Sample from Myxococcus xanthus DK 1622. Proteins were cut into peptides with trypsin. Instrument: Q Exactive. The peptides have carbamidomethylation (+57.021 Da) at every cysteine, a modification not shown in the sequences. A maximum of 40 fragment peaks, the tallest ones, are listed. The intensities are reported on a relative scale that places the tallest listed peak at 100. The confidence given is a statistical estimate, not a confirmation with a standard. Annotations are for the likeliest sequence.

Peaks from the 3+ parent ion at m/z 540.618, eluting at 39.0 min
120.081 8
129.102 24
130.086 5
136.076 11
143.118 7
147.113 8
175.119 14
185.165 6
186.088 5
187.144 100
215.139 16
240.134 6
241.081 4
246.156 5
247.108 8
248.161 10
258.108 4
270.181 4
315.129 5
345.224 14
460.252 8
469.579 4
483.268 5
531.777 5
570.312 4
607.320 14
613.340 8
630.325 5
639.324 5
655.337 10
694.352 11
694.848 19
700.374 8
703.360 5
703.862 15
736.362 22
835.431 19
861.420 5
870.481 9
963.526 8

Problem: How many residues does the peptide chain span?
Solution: 14 residues in total.

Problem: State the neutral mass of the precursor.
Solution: From (m/z − 1.00728) × 3 we get 1618.832 Da.

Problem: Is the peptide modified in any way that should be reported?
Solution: No reportable modification.

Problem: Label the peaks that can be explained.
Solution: 175.119 y1+, 246.156 y2+, 345.224 y3+, 460.252 y4+, 607.320 y5+, 736.362 y6+, 835.431 y7+, 963.526 y8+, 639.324 y11++, 703.360 y12++, 215.139 b2+, 630.325 y11-H2O++, 694.352 y12-H2O++, 694.848 y12-NH3++, 187.144 a2+, 186.088 internal-GQ, 258.108 internal-QE, 315.129 internal-QEG, 120.081 immonium F

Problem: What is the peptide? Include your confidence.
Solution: TLQEGQKVEFDVAR (confidence 99%)

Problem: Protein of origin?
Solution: Cold-shock protein, CspA family (MXAN_3345, Q1D730), residues 41 to 54.

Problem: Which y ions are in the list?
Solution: y1, y2, y3, y4, y5, y6, y7, y8, y11 and y12.

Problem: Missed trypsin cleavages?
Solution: 1 skipped, after K7.

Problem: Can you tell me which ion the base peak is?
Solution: m/z 187.144 is identified as a2+, representing the first 2 residues (TL), charge 1+, minus CO.